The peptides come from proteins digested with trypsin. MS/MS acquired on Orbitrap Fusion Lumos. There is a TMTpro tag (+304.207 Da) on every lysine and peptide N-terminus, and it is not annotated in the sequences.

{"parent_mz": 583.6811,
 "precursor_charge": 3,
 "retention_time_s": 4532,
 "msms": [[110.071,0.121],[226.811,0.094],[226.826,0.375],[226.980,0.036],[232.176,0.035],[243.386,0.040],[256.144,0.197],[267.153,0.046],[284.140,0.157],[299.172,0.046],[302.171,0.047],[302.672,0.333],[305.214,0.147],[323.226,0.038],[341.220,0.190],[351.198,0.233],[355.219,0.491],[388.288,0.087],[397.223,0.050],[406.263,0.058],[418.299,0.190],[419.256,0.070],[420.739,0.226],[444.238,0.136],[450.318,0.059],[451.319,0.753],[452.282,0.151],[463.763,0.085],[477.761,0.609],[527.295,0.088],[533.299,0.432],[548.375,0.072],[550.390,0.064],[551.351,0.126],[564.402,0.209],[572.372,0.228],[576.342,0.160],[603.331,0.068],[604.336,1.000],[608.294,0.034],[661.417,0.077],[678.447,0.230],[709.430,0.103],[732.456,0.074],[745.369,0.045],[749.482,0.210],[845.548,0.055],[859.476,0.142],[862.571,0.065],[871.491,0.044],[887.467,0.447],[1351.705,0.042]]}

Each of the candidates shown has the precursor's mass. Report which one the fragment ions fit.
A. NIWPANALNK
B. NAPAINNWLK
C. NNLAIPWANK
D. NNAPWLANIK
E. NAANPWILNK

(D)
Count the b and y ions that match: 4 for A, 3 for B, 3 for C, 9 for D and 3 for E.

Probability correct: 99%
What each peak is: [(451.319, "y1"), (564.402, "y2"), (678.447, "y3"), (749.482, "y4"), (862.571, "y5"), (419.256, "b1"), (533.299, "b2"), (604.336, "b3"), (887.467, "b5"), (661.417, "y3-NH3"), (732.456, "y4-NH3"), (576.342, "a3"), (859.476, "a5"), (256.144, "internal PW-CO"), (284.140, "internal PW"), (299.172, "internal LAN"), (397.223, "internal PWL"), (305.214, "whole tag")]